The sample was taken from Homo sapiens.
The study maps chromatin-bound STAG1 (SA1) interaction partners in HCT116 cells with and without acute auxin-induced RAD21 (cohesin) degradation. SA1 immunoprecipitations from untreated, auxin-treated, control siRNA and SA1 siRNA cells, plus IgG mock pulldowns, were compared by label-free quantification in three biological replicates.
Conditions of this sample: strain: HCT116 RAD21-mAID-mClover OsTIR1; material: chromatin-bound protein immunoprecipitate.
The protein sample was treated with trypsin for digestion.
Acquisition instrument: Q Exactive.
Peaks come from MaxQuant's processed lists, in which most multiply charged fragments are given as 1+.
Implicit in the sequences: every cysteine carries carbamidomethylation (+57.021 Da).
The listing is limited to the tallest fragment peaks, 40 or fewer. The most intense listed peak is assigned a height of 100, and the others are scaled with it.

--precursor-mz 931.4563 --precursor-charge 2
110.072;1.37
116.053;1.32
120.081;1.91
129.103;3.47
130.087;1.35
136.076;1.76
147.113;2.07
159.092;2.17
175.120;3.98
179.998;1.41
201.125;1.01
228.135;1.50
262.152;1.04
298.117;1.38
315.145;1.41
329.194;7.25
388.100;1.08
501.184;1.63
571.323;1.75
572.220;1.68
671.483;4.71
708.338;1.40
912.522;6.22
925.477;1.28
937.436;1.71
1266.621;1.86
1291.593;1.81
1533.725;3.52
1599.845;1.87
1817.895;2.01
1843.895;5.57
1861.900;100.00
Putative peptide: WQLSVATEQPELEGPR plus a sodium ion in place of a proton (+21.982 Da), site not determined
Confidence: about even
Peak annotations:
| m/z | ion |
|---|---|
| 159.09 | imm(W) |
| 175.12 | y1 |
| 298.12 | b2-17 |
| 315.15 | b2 |
| 329.19 | y3 |
| 571.32 | y5 |
| 925.48 | y8 |
| 937.44 | b8 |
| 1291.59 | b11 |
| 1533.73 | b13 |
| 1861.90 | parent |